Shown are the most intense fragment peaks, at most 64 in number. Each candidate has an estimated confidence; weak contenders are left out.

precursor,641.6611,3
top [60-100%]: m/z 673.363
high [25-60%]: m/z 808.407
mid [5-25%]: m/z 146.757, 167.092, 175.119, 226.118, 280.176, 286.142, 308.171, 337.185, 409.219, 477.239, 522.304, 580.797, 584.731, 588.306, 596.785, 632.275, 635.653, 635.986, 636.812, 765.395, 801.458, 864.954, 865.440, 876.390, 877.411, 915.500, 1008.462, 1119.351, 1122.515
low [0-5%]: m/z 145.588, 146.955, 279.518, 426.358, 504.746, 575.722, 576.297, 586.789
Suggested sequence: H(cam)ITLENNENKPVTNSR (prob. 0.65) / (cam)-HITLENNENKPVTNSR (prob. 0.25)
Same sequence; the site is what is uncertain.
Measured neutral mass: 1921.961 Da
Annotation, taking the likeliest candidate:
a1	167.092
y1	175.119
a2	280.176
b2	308.171
y6^2	337.185
b3	409.219
y4	477.239
b8^2	504.746
b4	522.304
parent-H2O^3	635.653
parent-NH3^3	635.986
y11^2	636.812
y6	673.363
b6	765.395
y7	801.458
y14^2	808.407
y15^2	864.954
y8	915.500
b9	1122.515

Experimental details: Organism(s): Arabidopsis thaliana. Digest: trypsin.